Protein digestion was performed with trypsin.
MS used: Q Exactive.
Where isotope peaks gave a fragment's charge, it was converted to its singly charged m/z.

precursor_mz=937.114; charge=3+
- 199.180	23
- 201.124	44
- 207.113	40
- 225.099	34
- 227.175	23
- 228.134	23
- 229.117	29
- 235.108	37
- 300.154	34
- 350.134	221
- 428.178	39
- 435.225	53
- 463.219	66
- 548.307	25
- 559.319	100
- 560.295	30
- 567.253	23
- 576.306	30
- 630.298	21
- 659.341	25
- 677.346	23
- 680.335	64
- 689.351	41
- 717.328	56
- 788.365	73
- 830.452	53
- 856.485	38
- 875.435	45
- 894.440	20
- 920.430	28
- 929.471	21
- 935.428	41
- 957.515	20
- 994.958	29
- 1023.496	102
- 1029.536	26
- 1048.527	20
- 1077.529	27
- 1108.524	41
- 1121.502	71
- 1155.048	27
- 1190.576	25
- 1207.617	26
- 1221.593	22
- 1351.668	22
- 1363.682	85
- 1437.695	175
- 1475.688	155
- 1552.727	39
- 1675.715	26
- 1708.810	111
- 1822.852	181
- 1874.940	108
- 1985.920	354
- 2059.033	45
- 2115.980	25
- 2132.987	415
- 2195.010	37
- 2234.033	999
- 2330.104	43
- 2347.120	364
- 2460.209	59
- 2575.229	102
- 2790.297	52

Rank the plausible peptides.
YADLLTFYNGVDTEVYDRDSPISR (almost certain, 99%)

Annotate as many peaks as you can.
int(LL-CO) (199.180) | int(IS) (201.124) | a2 (207.113) | int(LL) (227.175) | y4-NH3²⁺ (228.134) | int(DL) (229.117) | b2 (235.108) | int(ADL) (300.154) | b3 (350.134) | a4 (435.225) | b4 (463.219) | a5 (548.307) | y5 (559.319) | b5 (576.306) | b6-H2O (659.341) | b6 (677.346) | y7 (830.452) | y10-NH3 (1190.576) | y10 (1207.617) | y21-H2O²⁺ (1221.593) | y12 (1437.695) | y13 (1552.727) | y15 (1708.810) | y16 (1822.852) | y17 (1985.920) | y18 (2132.987) | y19 (2234.033) | y20-NH3 (2330.104) | y20 (2347.120) | y21 (2460.209) | y22 (2575.229)

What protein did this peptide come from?
ZP domain-containing protein (NEMVEDRAFT_v1g204836, A7S0C9), residues 54 to 77.

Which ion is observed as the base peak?
The identity of the m/z 2234.033 peak is y19: the last 19 residues (TFYNGVDTEVYDRDSPISR), charge 1+.

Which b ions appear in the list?
b2, b3, b4, b5 and b6.

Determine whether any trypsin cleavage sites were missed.
1, located after R18.